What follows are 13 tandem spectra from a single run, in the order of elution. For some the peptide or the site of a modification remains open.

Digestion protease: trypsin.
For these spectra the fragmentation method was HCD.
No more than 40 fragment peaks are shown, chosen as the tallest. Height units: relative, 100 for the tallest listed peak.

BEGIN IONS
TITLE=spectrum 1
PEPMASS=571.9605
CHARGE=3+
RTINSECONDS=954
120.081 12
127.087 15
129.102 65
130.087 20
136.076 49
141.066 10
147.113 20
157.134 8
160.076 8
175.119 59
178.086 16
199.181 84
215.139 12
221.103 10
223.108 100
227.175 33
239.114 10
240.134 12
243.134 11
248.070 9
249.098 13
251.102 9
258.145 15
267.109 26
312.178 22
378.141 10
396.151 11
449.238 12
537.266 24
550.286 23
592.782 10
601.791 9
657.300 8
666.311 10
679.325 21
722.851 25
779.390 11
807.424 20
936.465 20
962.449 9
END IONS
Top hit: none found

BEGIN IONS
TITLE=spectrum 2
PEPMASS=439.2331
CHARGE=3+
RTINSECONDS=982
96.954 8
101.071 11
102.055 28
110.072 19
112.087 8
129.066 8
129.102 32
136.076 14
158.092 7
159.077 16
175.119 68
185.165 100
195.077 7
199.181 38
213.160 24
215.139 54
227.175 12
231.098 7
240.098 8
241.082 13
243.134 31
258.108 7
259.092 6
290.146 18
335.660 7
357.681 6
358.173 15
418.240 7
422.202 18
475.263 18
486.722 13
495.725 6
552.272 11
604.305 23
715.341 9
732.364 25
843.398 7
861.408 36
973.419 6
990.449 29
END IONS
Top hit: VLLEEQEK(cam)DR
Match confidence: 0.65
Other candidates: VLLEEQE(cam)KDR (0.10)
The site of the modification is ambiguous.
Fragment matches (top candidate): 101.071: imm(Q) | 102.055: imm(E) | 112.087: imm(R-NH3) | 158.092: y1-NH3 | 175.119: y1 | 185.165: a2 | 199.181: LL-CO internal | 213.160: b2 | 215.139: LE-CO internal | 227.175: LL internal | 231.098: EE-CO internal | 240.098: EQ-H2O internal | 241.082: EE-H2O internal | 243.134: LE internal | 258.108: EQ internal | 259.092: EE internal | 290.146: y2 | 357.681: y5-H2O++ | 358.173: y5-NH3++ | 422.202: y6-H2O++ | 475.263: y3 | 486.722: y7-H2O++ | 495.725: y7++ | 552.272: y8++ | 604.305: y4 | 715.341: y5-NH3 | 732.364: y5 | 843.398: y6-H2O | 861.408: y6 | 973.419: y7-NH3 | 990.449: y7

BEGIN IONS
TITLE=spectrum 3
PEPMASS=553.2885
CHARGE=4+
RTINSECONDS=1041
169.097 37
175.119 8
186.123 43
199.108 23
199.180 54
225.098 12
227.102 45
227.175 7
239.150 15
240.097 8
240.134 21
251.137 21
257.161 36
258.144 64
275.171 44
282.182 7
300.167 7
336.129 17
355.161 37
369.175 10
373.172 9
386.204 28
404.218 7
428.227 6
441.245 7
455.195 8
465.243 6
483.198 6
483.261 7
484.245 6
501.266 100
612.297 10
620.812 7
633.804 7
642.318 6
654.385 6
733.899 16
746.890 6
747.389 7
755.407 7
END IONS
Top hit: LIK(succ)NQKQSHFANAEPEQK
Match confidence: 0.25
Other candidates: LIKNQK(succ)QSHFANAEPEQK (0.10)
The site of the modification is ambiguous.
Fragment matches (top candidate): 199.108: EP-CO internal | 199.180: a2 | 225.098: SH internal | 227.102: EP internal | 227.175: b2 | 251.137: y4++ | 257.161: y2-H2O | 258.144: y2-NH3 | 275.171: y2 | 355.161: PEQ internal | 386.204: y3-H2O | 404.218: y3 | 483.261: y4-H2O | 484.245: y4-NH3 | 501.266: y4 | 612.297: y5-H2O

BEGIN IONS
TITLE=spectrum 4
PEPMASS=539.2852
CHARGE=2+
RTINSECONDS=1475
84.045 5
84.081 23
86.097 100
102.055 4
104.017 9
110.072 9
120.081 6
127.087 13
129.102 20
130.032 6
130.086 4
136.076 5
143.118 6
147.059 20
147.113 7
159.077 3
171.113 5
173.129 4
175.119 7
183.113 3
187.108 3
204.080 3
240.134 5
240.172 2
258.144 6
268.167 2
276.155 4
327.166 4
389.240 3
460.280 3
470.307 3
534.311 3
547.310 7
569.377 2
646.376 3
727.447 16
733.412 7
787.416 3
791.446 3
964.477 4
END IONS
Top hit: unknown

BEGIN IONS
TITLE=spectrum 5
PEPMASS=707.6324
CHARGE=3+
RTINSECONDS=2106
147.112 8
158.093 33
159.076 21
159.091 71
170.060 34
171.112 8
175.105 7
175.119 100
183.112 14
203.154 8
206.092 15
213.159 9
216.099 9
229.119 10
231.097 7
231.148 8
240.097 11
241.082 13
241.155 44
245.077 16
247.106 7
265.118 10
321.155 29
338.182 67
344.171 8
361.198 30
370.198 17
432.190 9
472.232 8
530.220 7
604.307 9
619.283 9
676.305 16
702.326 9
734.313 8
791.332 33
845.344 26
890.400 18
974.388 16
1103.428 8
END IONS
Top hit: WEREEDEEQVDEE(cam)WR
Match confidence: 0.30
Other candidates: WEREEDEEQVDE(cam)EWR (0.30); WEREEDEEQVD(cam)EEWR (0.15)
The site of the modification is ambiguous.
Fragment matches (top candidate): 158.093: y1-NH3 | 159.091: imm(W) | 175.119: y1 | 245.077: ED internal | 344.171: y2-NH3 | 361.198: y2 | 472.232: b3 | 530.220: REED internal | 676.305: y4 | 791.332: y5 | 845.344: b6 | 890.400: y6 | 974.388: b7 | 1103.428: b8

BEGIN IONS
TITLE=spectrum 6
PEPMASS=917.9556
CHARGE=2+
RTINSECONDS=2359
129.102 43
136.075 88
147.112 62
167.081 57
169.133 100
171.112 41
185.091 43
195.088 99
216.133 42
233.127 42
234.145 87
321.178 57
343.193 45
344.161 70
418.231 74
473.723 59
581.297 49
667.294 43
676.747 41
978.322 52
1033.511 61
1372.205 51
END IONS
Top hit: HGPVEM(ox)PYTLLYPSSK
Match confidence: 0.90
Residues whose order the peaks leave open: H1-G2, P3-M6, P7-L11
Fragment matches: 129.102: y1-H2O | 136.075: imm(Y) | 147.112: y1 | 167.081: PS-H2O internal | 185.091: PS internal | 195.088: b2 | 216.133: y2-H2O | 234.145: y2 | 321.178: y3 | 418.231: y4 | 581.297: y5 | 667.294: b6

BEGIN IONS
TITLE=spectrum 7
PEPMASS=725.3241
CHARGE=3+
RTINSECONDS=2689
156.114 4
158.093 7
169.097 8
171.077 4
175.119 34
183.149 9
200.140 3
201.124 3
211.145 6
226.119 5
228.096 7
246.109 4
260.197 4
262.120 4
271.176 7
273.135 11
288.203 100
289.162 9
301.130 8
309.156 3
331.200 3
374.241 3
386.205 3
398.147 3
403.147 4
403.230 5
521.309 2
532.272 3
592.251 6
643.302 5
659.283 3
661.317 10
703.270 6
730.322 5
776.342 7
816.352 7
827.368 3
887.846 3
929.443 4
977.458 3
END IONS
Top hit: IPAGTTSYLVNQDDEEDLR with a calcium ion in place of two protons (+37.947 Da); the site is not settled
Match confidence: 0.20
Other candidates: LPAGTTSYLVNQDDEEDLR plus a calcium ion in place of two protons (+37.947 Da), site not determined (0.20)
These differ only by I and L, which have the same mass.
Fragment matches (top candidate): 158.093: y1-NH3 | 169.097: PA internal | 175.119: y1 | 183.149: a2 | 211.145: b2 | 226.119: PAG internal | 271.176: y2-NH3 | 288.203: y2 | 386.205: y3-NH3 | 403.230: y3 | 532.272: y4 | 643.302: y5-H2O | 661.317: y5 | 776.342: y6

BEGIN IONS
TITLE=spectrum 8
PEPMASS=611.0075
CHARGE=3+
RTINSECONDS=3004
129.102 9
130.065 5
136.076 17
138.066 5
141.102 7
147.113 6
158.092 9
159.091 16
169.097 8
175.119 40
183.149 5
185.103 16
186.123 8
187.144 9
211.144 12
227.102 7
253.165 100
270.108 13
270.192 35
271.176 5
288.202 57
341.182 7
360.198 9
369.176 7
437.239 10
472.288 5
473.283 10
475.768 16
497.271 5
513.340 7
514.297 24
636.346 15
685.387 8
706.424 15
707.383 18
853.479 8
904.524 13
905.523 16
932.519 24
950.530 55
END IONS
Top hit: GDTIK(cam)LPAGTIAYLANR
Match confidence: 0.30
Other candidates: (cam)-GDTIKLPAGTIAYLANR (0.05)
The site of the modification is ambiguous.
Fragment matches (top candidate): 136.076: imm(Y) | 158.092: y1-NH3 | 175.119: y1 | 360.198: y3 | 369.176: b4-H2O | 473.283: y4 | 497.271: b10-H2O++ | 513.340: TIK(cam)L internal | 636.346: y5 | 685.387: b6 | 707.383: y6 | 853.479: b8

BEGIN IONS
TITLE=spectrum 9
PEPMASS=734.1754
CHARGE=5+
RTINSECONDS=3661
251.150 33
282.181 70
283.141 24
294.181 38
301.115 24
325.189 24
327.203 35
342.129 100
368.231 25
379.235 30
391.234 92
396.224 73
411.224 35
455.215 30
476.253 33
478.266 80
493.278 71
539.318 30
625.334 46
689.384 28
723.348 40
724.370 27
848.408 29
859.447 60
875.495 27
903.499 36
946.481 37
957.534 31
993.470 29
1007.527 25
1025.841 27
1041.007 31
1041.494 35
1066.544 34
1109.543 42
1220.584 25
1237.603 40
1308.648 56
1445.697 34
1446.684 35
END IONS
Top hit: VPPLANPLAEKPDEIASNISYHAQYSPHFSPFK isolated at M+2
Match confidence: 0.75
Other candidates: VPPLANPLAEKPDEIASN(deam)ISYHAQYSPHFSPFK isolated at M+1 (0.10)
Either deamidation, or the instrument picked a heavier isotope.
Fragment matches (top candidate): 282.181: PLA internal | 283.141: ANP internal | 294.181: b3 | 325.189: NPL internal | 342.129: PDE internal | 379.235: PPLA internal | 391.234: y3 | 396.224: PLAN internal | 411.224: PLAE internal | 455.215: PDEI internal | 478.266: y4 | 493.278: PPLAN internal | 539.318: PLAEK internal | 625.334: y5 | 723.348: y12++ | 848.408: y14++ | 859.447: y7 | 946.481: y8 | 1041.007: y18++ | 1109.543: y9 | 1220.584: y10-NH3 | 1237.603: y10 | 1308.648: y11 | 1445.697: y12

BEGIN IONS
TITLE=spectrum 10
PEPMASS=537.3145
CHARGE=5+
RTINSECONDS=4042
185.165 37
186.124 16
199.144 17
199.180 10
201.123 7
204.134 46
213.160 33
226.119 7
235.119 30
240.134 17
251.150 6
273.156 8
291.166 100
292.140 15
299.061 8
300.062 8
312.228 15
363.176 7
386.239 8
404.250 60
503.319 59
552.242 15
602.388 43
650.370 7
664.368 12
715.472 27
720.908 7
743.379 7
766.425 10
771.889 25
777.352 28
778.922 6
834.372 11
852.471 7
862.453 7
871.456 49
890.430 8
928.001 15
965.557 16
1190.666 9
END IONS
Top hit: AK(cam)PHTIFLPQHIDADLILVVLSGK
Match confidence: 0.45
Other candidates: AKPH(cam)TIFLPQHIDADLILVVLSGK (0.20)
The site of the modification is ambiguous.
Fragment matches (top candidate): 185.165: LV-CO internal | 186.124: y2-H2O | 199.144: VV internal | 201.123: LS internal | 204.134: y2 | 213.160: LV internal | 226.119: PQ internal | 235.119: PH internal | 240.134: b2-NH3 | 251.150: HI internal | 273.156: y3-H2O | 291.166: y3 | 312.228: LVV internal | 363.176: PQH internal | 386.239: y4-H2O | 404.250: y4 | 503.319: y5 | 602.388: y6 | 664.368: b11++ | 715.472: y7 | 720.908: b12++ | 852.471: b7 | 862.453: b15-H2O++ | 871.456: b15++ | 928.001: b16++ | 965.557: b8 | 1190.666: b10

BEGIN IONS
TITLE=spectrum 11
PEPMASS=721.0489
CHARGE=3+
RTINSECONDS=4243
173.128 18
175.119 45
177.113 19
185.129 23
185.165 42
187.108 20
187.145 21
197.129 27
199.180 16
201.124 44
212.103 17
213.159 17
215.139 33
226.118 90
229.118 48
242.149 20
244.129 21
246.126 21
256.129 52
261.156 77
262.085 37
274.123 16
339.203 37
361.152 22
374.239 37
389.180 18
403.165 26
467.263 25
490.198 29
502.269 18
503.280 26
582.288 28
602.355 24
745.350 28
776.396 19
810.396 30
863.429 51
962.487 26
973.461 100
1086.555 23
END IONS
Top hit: YPQLQDLDILVSC(pam)VEINK
Match confidence: 0.90
Residues whose order the peaks leave open: Y1-Q3, Q5-D6, L7-D8, N17-K18
Fragment matches: 244.129: y2-NH3 | 261.156: y2 | 339.203: PQL internal | 361.152: VSC(pam) internal | 374.239: y3 | 389.180: b3 | 403.165: C(pam)VE internal | 467.263: PQLQ internal | 490.198: SC(pam)VE internal | 502.269: b4 | 503.280: y4 | 582.288: PQLQD internal | 602.355: y5 | 745.350: b6 | 776.396: y6 | 863.429: y7 | 962.487: y8 | 973.461: b8 | 1086.555: b9

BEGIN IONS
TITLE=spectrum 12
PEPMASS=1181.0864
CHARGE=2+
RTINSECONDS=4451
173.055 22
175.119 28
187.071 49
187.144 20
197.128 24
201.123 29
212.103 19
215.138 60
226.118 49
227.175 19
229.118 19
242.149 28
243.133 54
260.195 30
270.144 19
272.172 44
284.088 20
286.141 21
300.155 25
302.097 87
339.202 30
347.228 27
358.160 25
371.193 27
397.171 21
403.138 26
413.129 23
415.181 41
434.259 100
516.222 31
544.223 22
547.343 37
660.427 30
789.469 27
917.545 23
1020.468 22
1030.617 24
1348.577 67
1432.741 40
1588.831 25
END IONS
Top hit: LEDGELDGVC(cam)NQLQELISSLK isolated at M+1
Match confidence: 0.99
Residues whose order the peaks leave open: L1-E2, L6-D7, G8-V9, C10-Q12, L13-Q14, L20-K21
Fragment matches: 173.055: DG internal | 187.071: GE internal | 201.123: IS internal | 215.138: a2 | 227.175: LI internal | 229.118: LD internal | 242.149: QL internal | 243.133: b2 | 260.195: y2 | 284.088: EDG-H2O internal | 286.141: LDG internal | 300.155: GEL internal | 302.097: EDG internal | 347.228: y3 | 358.160: b3 | 371.193: LQE internal | 397.171: b4-H2O | 403.138: C(cam)NQ internal | 415.181: b4 | 434.259: y4 | 516.222: C(cam)NQL internal | 544.223: b5 | 547.343: y5 | 660.427: y6 | 789.469: y7 | 1030.617: y9 | 1432.741: y12 | 1588.831: y14

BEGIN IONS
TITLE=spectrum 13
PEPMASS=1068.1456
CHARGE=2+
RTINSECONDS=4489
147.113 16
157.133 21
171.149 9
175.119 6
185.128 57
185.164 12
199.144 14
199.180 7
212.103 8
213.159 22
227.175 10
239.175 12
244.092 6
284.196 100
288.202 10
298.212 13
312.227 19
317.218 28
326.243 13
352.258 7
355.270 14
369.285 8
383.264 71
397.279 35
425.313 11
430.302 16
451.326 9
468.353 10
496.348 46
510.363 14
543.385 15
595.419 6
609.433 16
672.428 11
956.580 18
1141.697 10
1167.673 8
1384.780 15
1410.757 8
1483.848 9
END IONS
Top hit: not identified